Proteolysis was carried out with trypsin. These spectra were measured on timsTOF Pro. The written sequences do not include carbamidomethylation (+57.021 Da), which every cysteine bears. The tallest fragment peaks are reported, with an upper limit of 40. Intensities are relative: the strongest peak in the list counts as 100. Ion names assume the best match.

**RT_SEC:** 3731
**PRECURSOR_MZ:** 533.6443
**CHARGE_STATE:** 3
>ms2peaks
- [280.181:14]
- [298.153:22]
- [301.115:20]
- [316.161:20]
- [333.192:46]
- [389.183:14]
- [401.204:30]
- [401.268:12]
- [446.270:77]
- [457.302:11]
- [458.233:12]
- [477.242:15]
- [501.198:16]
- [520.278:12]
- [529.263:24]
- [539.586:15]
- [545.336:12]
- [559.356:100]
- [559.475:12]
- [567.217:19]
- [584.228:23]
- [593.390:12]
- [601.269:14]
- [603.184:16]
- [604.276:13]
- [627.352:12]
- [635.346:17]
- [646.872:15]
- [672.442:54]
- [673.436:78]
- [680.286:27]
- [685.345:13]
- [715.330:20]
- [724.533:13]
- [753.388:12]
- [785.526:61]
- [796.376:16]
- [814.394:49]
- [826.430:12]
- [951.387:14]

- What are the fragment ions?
  280.181 -> y(5)++ | 301.115 -> internal-GQD | 316.161 -> y(3)-NH3+ | 333.192 -> y(3)+ | 401.204 -> b(4)+ | 446.270 -> y(4)+ | 529.263 -> b(5)+ | 559.356 -> y(5)+ | 672.442 -> y(6)+ | 715.330 -> b(7)+ | 785.526 -> y(7)+ | 796.376 -> b(8)-H2O+ | 814.394 -> b(8)+

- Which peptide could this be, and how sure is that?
  TLEGQDAVIIILGTR (confidence 0.99)

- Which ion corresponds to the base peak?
  m/z 559.356 = y(5)+; the last 5 residues (ILGTR), charge 1+.

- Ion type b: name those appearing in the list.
  b4, b5, b7 and b8.